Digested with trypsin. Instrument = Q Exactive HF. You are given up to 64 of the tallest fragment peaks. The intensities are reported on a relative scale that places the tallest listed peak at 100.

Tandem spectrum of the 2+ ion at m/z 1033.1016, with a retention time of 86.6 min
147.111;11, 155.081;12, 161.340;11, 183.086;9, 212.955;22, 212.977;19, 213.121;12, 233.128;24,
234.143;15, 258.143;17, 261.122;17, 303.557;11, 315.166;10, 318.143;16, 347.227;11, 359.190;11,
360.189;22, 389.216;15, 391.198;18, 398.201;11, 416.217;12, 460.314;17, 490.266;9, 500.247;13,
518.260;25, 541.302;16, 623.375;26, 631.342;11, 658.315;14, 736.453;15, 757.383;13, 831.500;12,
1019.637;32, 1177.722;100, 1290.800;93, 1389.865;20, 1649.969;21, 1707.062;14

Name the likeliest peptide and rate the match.
  TGVTGPYVLGTGLILYLLSK (prob. 0.99)

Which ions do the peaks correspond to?
1177.722 y11; 1290.800 y12; 1019.637 y9; 623.375 y5; 233.128 internal PY-CO; 360.189 internal PYV; 1649.969 y15; 1389.865 y13; 460.314 y4; 258.143 b3; 261.122 internal PY; 318.143 internal GPY; 234.143 y2; 736.453 y6; 658.315 b7-H2O; 757.383 b8-H2O; 416.217 b5; 155.081 internal GP; 347.227 y3; 359.190 b4; 147.111 y1; 398.201 b5-H2O; 631.342 internal PYVLGT; 315.166 internal GVTG

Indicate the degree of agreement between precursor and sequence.
The error is +0.8 ppm relative to the theoretical m/z of 1033.1008.

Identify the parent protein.
ATP synthase peripheral stalk subunit b, mitochondrial (ATP5PB, P13619), residues 71 to 90.